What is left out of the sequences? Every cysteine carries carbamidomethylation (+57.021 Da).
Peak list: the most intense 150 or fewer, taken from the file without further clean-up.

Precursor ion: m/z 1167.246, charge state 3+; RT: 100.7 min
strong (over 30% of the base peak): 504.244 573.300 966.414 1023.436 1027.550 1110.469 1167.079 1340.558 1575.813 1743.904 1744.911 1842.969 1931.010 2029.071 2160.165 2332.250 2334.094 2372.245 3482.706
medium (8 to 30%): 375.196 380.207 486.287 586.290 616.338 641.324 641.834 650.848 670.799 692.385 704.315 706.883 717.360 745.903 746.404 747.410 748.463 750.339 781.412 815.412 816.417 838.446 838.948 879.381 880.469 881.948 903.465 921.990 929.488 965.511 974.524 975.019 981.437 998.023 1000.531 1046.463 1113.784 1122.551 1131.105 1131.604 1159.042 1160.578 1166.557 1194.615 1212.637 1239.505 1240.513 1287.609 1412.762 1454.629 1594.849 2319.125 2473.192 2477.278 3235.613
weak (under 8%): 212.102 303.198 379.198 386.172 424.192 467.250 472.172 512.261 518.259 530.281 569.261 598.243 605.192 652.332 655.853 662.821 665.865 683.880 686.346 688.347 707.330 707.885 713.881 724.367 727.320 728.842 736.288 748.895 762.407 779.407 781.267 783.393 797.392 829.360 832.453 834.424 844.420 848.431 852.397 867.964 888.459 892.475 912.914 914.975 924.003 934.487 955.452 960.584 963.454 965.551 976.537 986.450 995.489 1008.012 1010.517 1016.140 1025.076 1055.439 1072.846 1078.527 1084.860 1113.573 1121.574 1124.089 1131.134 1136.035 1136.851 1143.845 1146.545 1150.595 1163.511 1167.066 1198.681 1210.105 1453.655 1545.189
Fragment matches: y3 at 375.196, y4 at 504.244, y6 at 750.339, y7 at 879.381, y8 at 966.414, y9 at 1023.436, y10 at 1110.469, y11 at 1239.505, y12 at 1340.558, y13 at 1453.655, y13(2+) at 727.320, y23 at 2473.192, b5 at 573.300, b7 at 815.412, b9 at 1027.550, b11 at 1212.637, b13 at 1412.762, b14 at 1575.813, b20 at 2160.165, b23 at 2477.278, y5-NH3 at 586.290, y6-CH4SO at 686.346, y21-NH3(2+) at 1136.035, b7-H2O at 797.392, b9-NH3 at 1010.517, b11-H2O at 1194.615, b16-H2O at 1743.904, b17-H2O at 1842.969, b18-NH3 at 1931.010, b19-H2O at 2029.071, b22-H2O at 2372.245, int PN at 212.102, b7 isotope at 816.417, y11 isotope at 1240.513, b16-H2O isotope at 1744.911
Call: TFPNINQLVGQSIYVSVSVLTESGSEM[+15.9949]VEAER - 99%
Chemical formula: C151H243N39O54S; Theoretical neutral mass: 3498.7188 Da; Share of listed intensity explained: 44%; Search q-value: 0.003; Neutral mass: 3498.716 Da

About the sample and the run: The proteins had been digested by trypsin. What were the spectra measured on? timsTOF Pro.